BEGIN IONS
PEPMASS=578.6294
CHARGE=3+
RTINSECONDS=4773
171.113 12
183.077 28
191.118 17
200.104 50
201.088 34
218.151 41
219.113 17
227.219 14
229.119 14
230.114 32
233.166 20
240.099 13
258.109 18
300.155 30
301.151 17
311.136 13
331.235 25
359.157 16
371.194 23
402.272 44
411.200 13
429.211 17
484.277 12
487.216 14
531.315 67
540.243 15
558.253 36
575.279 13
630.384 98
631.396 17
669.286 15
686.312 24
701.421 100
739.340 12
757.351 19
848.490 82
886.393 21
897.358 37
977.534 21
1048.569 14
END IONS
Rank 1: AQTQEQAEFAVEALAK, very high
Modified residues: none
Calculated mass: 1732.8632 Da
Matched intensity: 89%
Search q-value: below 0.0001
Neutral mass: 1732.866 Da
Residues whose order the peaks leave open: A1-Q2, A15-K16
Labelled peaks:
y2	218.15
y3	331.24
y4	402.27
y5	531.32
y6	630.38
y7	701.42
y8	848.49
y9	977.53
y10	1048.57
b2	200.10
b3	301.15
b4	429.21
b5	558.25
b6	686.31
b7	757.35
b8	886.39
b2-NH3	183.08
b4-H2O	411.20
b5-H2O	540.24
b6-NH3	669.29
b7-H2O	739.34
int. AV	171.11
int. FA-CO	191.12
int. AE	201.09
int. FA	219.11
int. VE	229.12
int. QT	230.11
int. QE-H2O	240.10
int. QE	258.11
int. AVE	300.16
int. TQE	359.16
int. AVEA	371.19
int. QTQE	487.22

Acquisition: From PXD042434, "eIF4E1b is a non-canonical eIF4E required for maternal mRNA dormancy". Sample organism: Danio rerio. The digesting enzyme was trypsin. Note that fragmentation was by HCD.